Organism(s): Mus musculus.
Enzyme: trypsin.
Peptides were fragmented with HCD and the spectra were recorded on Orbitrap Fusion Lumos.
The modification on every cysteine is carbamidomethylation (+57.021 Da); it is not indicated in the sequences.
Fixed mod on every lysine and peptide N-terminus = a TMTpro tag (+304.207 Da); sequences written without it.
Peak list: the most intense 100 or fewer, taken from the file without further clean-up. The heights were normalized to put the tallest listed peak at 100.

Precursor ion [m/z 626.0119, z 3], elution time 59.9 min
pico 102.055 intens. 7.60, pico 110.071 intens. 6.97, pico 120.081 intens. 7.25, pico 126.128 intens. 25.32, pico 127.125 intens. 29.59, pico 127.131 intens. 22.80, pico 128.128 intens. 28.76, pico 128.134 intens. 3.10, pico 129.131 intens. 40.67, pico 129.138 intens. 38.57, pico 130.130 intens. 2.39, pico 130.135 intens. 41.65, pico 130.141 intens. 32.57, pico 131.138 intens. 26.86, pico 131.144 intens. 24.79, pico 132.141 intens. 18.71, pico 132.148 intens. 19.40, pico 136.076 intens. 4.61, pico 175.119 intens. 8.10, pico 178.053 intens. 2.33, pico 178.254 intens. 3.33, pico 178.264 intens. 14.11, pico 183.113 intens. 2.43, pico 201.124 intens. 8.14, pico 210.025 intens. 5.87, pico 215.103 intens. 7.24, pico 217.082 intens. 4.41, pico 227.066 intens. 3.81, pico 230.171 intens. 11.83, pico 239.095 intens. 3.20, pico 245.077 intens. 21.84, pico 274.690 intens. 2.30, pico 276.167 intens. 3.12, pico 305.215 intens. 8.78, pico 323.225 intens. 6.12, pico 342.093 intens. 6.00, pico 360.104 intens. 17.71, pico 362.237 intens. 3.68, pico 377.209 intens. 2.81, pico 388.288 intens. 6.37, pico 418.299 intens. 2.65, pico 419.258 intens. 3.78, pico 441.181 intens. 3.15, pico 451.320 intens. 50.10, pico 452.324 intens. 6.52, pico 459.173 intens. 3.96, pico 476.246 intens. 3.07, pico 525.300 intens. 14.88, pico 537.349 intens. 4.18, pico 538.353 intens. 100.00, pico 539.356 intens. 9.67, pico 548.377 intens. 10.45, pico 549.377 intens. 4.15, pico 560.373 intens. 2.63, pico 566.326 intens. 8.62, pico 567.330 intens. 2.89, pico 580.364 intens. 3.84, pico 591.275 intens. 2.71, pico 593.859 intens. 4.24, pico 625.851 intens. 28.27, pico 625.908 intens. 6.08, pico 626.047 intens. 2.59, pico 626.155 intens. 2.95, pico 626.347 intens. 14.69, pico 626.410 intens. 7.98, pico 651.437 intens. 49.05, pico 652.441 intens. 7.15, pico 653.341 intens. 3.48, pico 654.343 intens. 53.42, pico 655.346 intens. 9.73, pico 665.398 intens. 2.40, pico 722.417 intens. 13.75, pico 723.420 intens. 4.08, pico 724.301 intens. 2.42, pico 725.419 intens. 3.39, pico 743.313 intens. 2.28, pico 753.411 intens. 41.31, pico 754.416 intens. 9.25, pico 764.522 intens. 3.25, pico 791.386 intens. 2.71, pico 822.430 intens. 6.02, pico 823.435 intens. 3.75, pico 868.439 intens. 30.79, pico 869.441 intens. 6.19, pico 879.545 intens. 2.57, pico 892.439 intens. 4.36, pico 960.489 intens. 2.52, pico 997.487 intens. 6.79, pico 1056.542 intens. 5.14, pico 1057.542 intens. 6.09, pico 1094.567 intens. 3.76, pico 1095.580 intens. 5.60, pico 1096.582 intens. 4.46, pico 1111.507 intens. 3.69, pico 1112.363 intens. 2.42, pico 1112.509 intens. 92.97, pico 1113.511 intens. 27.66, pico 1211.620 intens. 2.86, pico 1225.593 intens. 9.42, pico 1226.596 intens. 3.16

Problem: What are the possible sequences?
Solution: GYEVDEDIISK
Confidence in the match: firm, 99%
Next best: none in contention

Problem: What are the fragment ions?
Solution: 102.055 = imm. E; 126.128 = reporter; 127.125 = reporter; 127.131 = reporter; 128.128 = reporter; 128.134 = reporter; 129.131 = reporter; 129.138 = reporter; 130.130 = reporter; 130.135 = reporter; 130.141 = reporter; 131.138 = reporter; 131.144 = reporter; 132.141 = reporter; 132.148 = reporter; 136.076 = imm. Y; 183.113 = internal-IS-H2O; 201.124 = internal-IS; 215.103 = internal-VD; 217.082 = internal-DE-CO; 227.066 = internal-DE-H2O; 245.077 = internal-DE; 305.215 = intact tag; 342.093 = internal-DED-H2O; 360.104 = internal-DED; 362.237 = b1; 451.320 = y1; 452.324 = y1 isotope; 459.173 = internal-VDED; 525.300 = b2; 538.353 = y2; 539.356 = y2 isotope; 651.437 = y3; 652.441 = y3 isotope; 654.343 = b3; 655.346 = b3 isotope; 725.419 = a4; 753.411 = b4; 754.416 = b4 isotope; 764.522 = y4; 868.439 = b5; 869.441 = b5 isotope; 879.545 = y5; 997.487 = b6; 1112.509 = b7; 1113.511 = b7 isotope; 1225.593 = b8; 1226.596 = b8 isotope
Likely also present: NFVGPPHFQVICR, 3+, precursor 625.67. Ions: 175.119 = y1; 566.326 = b2; 665.398 = b3; 722.417 = b4; 822.430 = y6; 1056.542 = y8